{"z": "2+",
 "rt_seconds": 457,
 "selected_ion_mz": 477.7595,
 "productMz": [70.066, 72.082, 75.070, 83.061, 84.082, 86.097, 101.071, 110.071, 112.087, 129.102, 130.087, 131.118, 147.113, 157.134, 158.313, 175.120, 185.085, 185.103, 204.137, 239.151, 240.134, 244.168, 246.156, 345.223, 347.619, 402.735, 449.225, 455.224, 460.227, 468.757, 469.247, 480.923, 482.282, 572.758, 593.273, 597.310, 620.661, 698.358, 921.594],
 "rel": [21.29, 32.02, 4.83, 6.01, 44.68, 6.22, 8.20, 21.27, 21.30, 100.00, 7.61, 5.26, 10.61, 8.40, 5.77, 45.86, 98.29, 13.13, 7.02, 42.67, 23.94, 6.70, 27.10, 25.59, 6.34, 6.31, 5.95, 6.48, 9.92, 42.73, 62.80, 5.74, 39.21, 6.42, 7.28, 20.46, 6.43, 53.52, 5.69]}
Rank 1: QKTDHVAR (99%)
Modified residues: none; Chemical formula: C39H67N15O13; Mass error: +0.2 ppm; Intensity explained: 60%; Bond coverage: 6 of 7; Protein's organism: Homo sapiens; Order not shown by the fragments: Q1-K2
Matched peaks: immonium V at 72.082 | immonium K-NH3 at 84.082 | a1 at 101.071 | immonium H at 110.071 | immonium R-NH3 at 112.087 | y1 at 175.120 | b2-H2O at 239.151 | b2-NH3 at 240.134 | y2 at 246.156 | y3 at 345.223 | b4-H2O at 455.224 | precursor-H2O 2+ at 468.757 | precursor-NH3 2+ at 469.247 | y4 at 482.282 | b5-NH3 at 593.273 | y5 at 597.310 | y6 at 698.358

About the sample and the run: Species of origin: Homo sapiens. Sample details: material: high-grade serous ovarian tumour tissue; clinical group: high-grade serous ovarian cancer. The peptides come from proteins digested with trypsin. The spectra were recorded with HCD fragmentation.